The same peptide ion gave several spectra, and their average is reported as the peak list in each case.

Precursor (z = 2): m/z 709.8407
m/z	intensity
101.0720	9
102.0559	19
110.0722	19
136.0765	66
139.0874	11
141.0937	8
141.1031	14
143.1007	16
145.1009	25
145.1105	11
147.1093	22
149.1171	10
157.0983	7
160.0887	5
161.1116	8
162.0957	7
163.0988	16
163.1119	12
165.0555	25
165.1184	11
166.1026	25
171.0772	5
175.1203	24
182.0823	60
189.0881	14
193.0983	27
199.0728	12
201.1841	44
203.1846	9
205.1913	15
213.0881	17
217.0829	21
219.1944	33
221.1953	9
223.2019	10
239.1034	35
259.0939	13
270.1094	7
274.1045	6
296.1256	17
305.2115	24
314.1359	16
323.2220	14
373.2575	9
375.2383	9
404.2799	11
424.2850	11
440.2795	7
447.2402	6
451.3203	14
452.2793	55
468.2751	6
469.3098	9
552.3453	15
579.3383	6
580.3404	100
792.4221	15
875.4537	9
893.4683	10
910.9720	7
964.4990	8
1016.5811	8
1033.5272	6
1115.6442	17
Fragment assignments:
101.0720 immonium Q
102.0559 immonium E
136.0765 immonium Y
182.0823 y1
239.1034 y2
274.1045 internal SEG
296.1256 internal PDT-18
305.2115 tag ion
314.1359 internal PDT
424.2850 a1
452.2793 b1
552.3453 a2
580.3404 b2
792.4221 b4
875.4537 b5-18
893.4683 b5
964.4990 b6
1033.5272 b7-18
Proposed sequence: (itraq8)-FQPDTASEGY (confident)
Mods: an iTRAQ 8-plex tag on the N-terminus
Calculated monoisotopic mass: 1417.6668 Da
Share of listed intensity explained: 43%
From protein: 3',5'-cyclic adenosine monophosphate phosphodiesterase CpdA (cpdA, P0AEW4)
Location: 266-275
Order taken from the database: P3-D4, S7-E8

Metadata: Species sampled: Escherichia coli. Fragmentation used: HCD.